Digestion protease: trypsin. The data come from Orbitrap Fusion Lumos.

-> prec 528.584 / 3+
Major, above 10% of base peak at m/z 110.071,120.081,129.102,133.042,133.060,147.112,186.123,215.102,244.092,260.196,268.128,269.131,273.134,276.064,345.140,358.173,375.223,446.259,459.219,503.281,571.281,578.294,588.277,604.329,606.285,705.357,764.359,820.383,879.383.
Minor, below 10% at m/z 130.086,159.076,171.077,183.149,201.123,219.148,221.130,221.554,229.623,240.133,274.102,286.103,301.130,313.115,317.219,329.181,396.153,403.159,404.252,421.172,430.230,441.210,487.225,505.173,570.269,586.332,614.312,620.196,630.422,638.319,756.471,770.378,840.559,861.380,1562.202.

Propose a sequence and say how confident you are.
GKGDTFVDC(cam)TGADIK
Confidence in the match: 99%

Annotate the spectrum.
120.081: imm. F
129.102: y1-H2O
130.086: y1-NH3
133.042: imm. C(cam)
147.112: y1
159.076: int(TG)
171.077: b4-NH3++
186.123: b2
215.102: int(VD)
244.092: int(GAD)
260.196: y2
274.102: int(GDT)
276.064: int(DC(cam))
345.140: int(TGAD)
358.173: b4
375.223: y3
421.172: int(GDTF)
441.210: b5-H2O
446.259: y4
459.219: b5
503.281: y5
578.294: a6
588.277: b6-H2O
604.329: y6
606.285: b6
705.357: b7
764.359: y7
820.383: b8
861.380: y8-H2O
879.383: y8

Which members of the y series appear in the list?
y1, y2, y3, y4, y5, y6, y7 and y8.

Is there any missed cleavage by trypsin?
It contains 1, located after K2.

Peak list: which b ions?
b2, b4, b5, b6, b7 and b8.